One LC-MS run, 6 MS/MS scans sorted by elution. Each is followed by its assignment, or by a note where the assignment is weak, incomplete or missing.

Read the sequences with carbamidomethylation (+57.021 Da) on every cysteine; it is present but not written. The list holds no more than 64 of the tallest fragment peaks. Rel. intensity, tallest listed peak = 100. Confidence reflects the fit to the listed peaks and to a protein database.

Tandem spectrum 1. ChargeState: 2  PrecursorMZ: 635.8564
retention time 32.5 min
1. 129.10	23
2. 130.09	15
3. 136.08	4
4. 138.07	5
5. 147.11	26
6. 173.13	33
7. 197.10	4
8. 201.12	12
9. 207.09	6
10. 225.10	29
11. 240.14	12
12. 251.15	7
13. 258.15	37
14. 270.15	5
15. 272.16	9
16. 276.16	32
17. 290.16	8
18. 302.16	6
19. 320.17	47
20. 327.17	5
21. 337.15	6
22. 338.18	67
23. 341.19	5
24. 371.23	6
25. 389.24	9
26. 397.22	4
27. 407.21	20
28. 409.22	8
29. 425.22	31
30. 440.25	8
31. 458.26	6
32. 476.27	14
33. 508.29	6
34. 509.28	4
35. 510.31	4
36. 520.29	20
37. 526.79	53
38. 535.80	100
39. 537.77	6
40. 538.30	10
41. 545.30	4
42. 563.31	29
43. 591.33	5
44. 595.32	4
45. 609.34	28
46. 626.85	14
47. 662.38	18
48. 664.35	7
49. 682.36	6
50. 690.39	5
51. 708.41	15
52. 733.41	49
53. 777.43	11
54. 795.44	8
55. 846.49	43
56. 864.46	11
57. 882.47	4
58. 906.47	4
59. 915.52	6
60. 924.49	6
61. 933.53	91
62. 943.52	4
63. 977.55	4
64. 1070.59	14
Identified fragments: 129.10 -> y1-H2O; 130.09 -> y1-NH3; 147.11 -> y1; 173.13 -> a2; 197.10 -> int. HS-CO; 201.12 -> b2; 207.09 -> int. HS-H2O; 225.10 -> int. HS; 251.15 -> int. LH; 258.15 -> y2-H2O; 272.16 -> int. SIA; 276.16 -> y2; 320.17 -> b3-H2O; 338.18 -> b3; 371.23 -> y3-H2O; 389.24 -> y3; 397.22 -> a4; 407.21 -> b4-H2O; 409.22 -> int. HSIA; 425.22 -> b4; 458.26 -> y4-H2O; 476.27 -> y4; 520.29 -> b5-H2O; 526.79 -> y10-H2O²⁺; 535.80 -> y10²⁺; 538.30 -> b5; 545.30 -> y5-H2O; 563.31 -> y5; 591.33 -> b6-H2O; 609.34 -> b6; 626.85 -> precursor-H2O²⁺; 662.38 -> y6; 690.39 -> b7-H2O; 708.41 -> b7; 733.41 -> y7; 777.43 -> b8-H2O; 795.44 -> b8; 846.49 -> y8; 864.46 -> b9-H2O; 882.47 -> b9; 915.52 -> y9-H2O; 933.53 -> y9; 977.55 -> b10-H2O; 1070.59 -> y10
Rank 1: SLHSIAVSSIQ(+0.98)K - firm, 99%
Elemental formula: C55H95N15O19
Calculated mass: 1269.6929 Da
Precursor neutral mass: 1269.698 Da

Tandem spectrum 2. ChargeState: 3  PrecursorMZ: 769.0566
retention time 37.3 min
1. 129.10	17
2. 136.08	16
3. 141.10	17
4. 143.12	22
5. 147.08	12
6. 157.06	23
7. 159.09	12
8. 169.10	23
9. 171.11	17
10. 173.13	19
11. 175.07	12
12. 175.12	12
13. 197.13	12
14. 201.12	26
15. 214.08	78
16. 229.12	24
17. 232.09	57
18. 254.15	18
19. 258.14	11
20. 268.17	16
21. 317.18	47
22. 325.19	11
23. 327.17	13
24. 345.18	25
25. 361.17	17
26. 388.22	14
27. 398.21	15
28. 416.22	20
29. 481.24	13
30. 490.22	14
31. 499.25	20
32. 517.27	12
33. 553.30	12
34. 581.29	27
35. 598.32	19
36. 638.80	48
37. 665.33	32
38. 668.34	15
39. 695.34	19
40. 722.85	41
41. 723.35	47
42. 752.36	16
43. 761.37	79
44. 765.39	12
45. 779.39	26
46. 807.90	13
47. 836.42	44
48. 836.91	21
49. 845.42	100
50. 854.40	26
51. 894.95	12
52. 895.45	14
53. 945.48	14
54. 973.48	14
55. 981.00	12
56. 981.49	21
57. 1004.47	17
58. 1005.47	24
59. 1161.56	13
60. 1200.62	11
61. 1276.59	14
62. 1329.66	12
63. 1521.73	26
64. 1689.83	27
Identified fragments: 141.10 -> int. PA-CO; 143.12 -> int. GL-CO; 147.08 -> a2; 157.06 -> b2-H2O; 169.10 -> int. PA; 171.11 -> int. GL; 173.13 -> int. TV-CO; 175.07 -> b2; 197.13 -> int. VP; 201.12 -> int. TV; 214.08 -> b3-H2O; 229.12 -> int. VE; 232.09 -> b3; 258.14 -> int. SGL; 268.17 -> int. VPA; 317.18 -> a4; 327.17 -> b4-H2O; 345.18 -> b4; 361.17 -> y4; 388.22 -> a5; 398.21 -> b5-H2O; 416.22 -> b5; 490.22 -> y5; 499.25 -> b6-H2O; 517.27 -> b6; 598.32 -> b7-H2O; 668.34 -> int. PGLERD; 752.36 -> y15-H2O²⁺; 761.37 -> y15²⁺; 836.42 -> y17-H2O²⁺; 836.91 -> y17-NH3²⁺; 845.42 -> y17²⁺; 854.40 -> y9; 894.95 -> y18²⁺; 895.45 -> y18²⁺ 13C; 945.48 -> y19²⁺; 981.00 -> y20²⁺; 1521.73 -> y15; 1689.83 -> y17
Rank 1: SSGLATVPAPGLERDHGAVEDLGG - good, 90%
Elemental formula: C97H157N29O36
Calculated mass: 2304.1346 Da
Precursor neutral mass: 2304.148 Da

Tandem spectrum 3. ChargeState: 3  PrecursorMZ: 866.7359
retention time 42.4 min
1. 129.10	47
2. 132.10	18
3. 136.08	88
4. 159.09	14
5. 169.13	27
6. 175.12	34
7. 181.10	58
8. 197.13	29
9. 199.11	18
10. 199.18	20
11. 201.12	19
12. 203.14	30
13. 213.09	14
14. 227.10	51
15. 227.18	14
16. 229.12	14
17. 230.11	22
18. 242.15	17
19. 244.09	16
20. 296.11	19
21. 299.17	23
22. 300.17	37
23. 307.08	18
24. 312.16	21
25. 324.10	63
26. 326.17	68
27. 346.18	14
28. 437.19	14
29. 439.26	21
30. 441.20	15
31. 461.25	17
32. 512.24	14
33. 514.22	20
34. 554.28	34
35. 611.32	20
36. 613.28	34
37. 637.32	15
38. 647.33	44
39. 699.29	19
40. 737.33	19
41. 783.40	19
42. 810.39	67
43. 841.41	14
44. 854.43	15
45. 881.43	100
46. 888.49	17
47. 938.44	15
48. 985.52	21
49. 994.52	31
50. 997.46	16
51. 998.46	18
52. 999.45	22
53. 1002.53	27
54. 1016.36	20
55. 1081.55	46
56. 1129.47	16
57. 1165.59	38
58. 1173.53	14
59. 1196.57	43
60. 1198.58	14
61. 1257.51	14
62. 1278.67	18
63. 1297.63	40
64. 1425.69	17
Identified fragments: 136.08 -> immonium Y; 159.09 -> immonium W; 175.12 -> y1; 296.11 -> a2; 324.10 -> b2; 437.19 -> b3; 461.25 -> y4; 647.33 -> y5; 737.33 -> b6; 810.39 -> y6; 881.43 -> y7; 994.52 -> y8; 1081.55 -> y9; 1173.53 -> b9; 1196.57 -> y10; 1297.63 -> y11; 1425.69 -> y12
Rank 1: YCLGN(+0.98)KCYLQTDSIAYWNATR - fair, 80% / YCLGNKCYLQTDSIAYWNATR selected as M+1 - speculative, 10%
Precursor neutral mass: 2597.186 Da

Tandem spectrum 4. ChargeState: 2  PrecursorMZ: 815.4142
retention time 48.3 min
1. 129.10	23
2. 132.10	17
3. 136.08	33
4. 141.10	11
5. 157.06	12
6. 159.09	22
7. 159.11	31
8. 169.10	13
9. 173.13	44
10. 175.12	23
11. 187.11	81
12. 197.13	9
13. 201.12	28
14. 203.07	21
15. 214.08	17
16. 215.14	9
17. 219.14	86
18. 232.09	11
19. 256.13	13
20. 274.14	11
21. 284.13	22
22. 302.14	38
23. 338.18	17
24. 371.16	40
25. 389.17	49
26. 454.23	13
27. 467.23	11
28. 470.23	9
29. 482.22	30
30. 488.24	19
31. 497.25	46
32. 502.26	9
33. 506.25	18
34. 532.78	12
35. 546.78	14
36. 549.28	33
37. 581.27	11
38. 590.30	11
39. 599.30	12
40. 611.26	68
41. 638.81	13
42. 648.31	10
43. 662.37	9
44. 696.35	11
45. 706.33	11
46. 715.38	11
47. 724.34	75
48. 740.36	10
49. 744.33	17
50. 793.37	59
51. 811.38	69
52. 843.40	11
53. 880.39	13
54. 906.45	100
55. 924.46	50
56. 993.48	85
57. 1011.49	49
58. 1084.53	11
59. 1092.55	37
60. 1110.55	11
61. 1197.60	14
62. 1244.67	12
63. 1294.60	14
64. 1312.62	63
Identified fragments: 132.10 -> y1; 159.09 -> immonium W; 159.11 -> int. SV-CO; 169.10 -> int. SV-H2O; 187.11 -> int. SV; 201.12 -> y2-H2O; 203.07 -> int. SD; 219.14 -> y2; 284.13 -> int. VSD-H2O; 302.14 -> int. VSD; 389.17 -> int. SVSD; 467.23 -> int. HELS; 482.22 -> b4; 497.25 -> b9-H2O²⁺; 502.26 -> y5-H2O; 506.25 -> b9²⁺; 546.78 -> b10-H2O²⁺; 590.30 -> b11-H2O²⁺; 599.30 -> b11²⁺; 611.26 -> b5; 696.35 -> a6; 706.33 -> b6-H2O; 724.34 -> b6; 793.37 -> b7-H2O; 811.38 -> b7; 906.45 -> b8-H2O; 924.46 -> b8; 993.48 -> b9-H2O; 1011.49 -> b9; 1092.55 -> b10-H2O; 1110.55 -> b10; 1197.60 -> b11; 1294.60 -> b12-H2O; 1312.62 -> b12
Rank 1: ASWHELSISVSDVSL - firm, 99%
Elemental formula: C72H112N18O25
Calculated mass: 1628.8046 Da
Precursor neutral mass: 1628.814 Da

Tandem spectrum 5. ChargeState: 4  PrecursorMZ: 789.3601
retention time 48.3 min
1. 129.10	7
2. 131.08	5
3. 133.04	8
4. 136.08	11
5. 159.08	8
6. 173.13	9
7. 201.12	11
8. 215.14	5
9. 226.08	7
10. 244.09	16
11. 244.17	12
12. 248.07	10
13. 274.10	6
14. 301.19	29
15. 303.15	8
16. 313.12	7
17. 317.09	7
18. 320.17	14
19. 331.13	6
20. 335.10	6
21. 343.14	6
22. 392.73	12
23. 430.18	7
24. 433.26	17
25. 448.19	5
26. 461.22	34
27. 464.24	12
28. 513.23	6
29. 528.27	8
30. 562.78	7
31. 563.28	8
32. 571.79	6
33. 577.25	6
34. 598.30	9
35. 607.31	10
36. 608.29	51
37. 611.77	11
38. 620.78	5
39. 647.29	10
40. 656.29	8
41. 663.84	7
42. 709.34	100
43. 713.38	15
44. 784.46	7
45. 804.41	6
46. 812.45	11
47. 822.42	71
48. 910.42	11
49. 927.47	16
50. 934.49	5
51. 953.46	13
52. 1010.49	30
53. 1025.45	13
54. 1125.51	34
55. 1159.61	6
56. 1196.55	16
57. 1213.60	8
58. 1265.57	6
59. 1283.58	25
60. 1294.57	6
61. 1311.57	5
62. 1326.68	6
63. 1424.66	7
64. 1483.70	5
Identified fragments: 129.10 -> y1-H2O; 131.08 -> int. SA-CO; 133.04 -> immonium C(cam); 136.08 -> immonium Y; 159.08 -> int. SA; 173.13 -> int. LS-CO; 201.12 -> int. LS; 215.14 -> int. LT; 244.09 -> int. DQ; 244.17 -> y2; 248.07 -> int. SC; 274.10 -> int. SAD; 301.19 -> y3; 303.15 -> b2-NH3; 313.12 -> int. DQS-H2O; 317.09 -> int. SCS-H2O; 320.17 -> b2; 331.13 -> int. DQS; 335.10 -> int. SCS; 433.26 -> b3; 448.19 -> int. LSCS; 461.22 -> y4; 464.24 -> b8-H3PO4²⁺; 513.23 -> b8²⁺; 528.27 -> b9-H3PO4²⁺; 571.79 -> b10-H3PO4²⁺; 577.25 -> b9²⁺; 607.31 -> b11-H3PO4²⁺; 608.29 -> y5; 611.77 -> b10-H2O²⁺; 620.78 -> b10²⁺; 647.29 -> b11-H2O²⁺; 656.29 -> b11²⁺; 663.84 -> b12-H3PO4²⁺; 709.34 -> y6; 713.38 -> b6-H3PO4; 804.41 -> y7-H2O; 822.42 -> y7; 910.42 -> b7; 927.47 -> b8-H3PO4; 953.46 -> y8; 1010.49 -> y9; 1025.45 -> b8; 1125.51 -> y10; 1196.55 -> y11; 1213.60 -> b11-H3PO4; 1265.57 -> y12-H2O; 1283.58 -> y12; 1311.57 -> b11; 1326.68 -> b12-H3PO4; 1424.66 -> b12; 1483.70 -> y14
Rank 1: YRLPS(+79.97)NVDQSALSCSLSADGMLTFCGPK - firm, 98%
Elemental formula: C130H209N36O47PS3
Calculated mass: 3153.3971 Da
Precursor neutral mass: 3153.411 Da

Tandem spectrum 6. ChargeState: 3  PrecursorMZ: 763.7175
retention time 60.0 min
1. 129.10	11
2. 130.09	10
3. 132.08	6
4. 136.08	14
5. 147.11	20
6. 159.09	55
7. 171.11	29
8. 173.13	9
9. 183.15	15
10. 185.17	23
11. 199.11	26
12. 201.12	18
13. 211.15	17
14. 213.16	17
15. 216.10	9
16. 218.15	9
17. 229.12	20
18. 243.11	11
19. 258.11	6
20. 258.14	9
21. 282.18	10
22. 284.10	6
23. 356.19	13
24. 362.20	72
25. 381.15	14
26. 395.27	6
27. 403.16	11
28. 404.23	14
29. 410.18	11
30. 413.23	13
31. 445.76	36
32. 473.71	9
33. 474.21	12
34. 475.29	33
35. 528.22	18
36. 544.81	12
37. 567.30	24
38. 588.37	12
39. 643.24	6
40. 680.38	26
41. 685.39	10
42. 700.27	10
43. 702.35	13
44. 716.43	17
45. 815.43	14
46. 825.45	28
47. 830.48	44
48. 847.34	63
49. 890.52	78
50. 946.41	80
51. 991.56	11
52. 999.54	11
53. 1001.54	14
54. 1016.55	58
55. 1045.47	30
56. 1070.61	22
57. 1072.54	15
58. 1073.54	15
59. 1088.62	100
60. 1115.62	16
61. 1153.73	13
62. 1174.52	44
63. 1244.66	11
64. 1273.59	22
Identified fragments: 129.10 -> y1-H2O; 130.09 -> y1-NH3; 147.11 -> y1; 159.09 -> immonium W; 173.13 -> int. LS-CO; 201.12 -> int. LS; 216.10 -> a2; 229.12 -> int. VE; 243.11 -> int. NQ; 258.14 -> y2-NH3; 356.19 -> int. NQL; 362.20 -> y3; 381.15 -> b3; 473.71 -> b8²⁺; 475.29 -> y4; 528.22 -> b4; 588.37 -> y5; 643.24 -> b5; 700.27 -> b6; 716.43 -> y6; 815.43 -> y14-NH3²⁺; 830.48 -> y7; 847.34 -> b7; 946.41 -> b8; 999.54 -> y8-NH3; 1016.55 -> y8; 1045.47 -> b9; 1115.62 -> y9; 1174.52 -> b10; 1244.66 -> y10; 1273.59 -> b11
Rank 1: N(+0.98)QHFDGFVVEVWNQLLSQK - fair, 70% / NQ(+0.98)HFDGFVVEVWNQLLSQK - speculative, 20%
Precursor neutral mass: 2288.131 Da

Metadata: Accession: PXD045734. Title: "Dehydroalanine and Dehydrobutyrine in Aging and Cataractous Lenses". Sample source (organism): Homo sapiens. Conditions of this sample: material: lens fiber cells; extract: urea-insoluble fraction; lens region: inner nucleus. enzyme=trypsin. Fragment spectra were generated by HCD and measured on Q Exactive.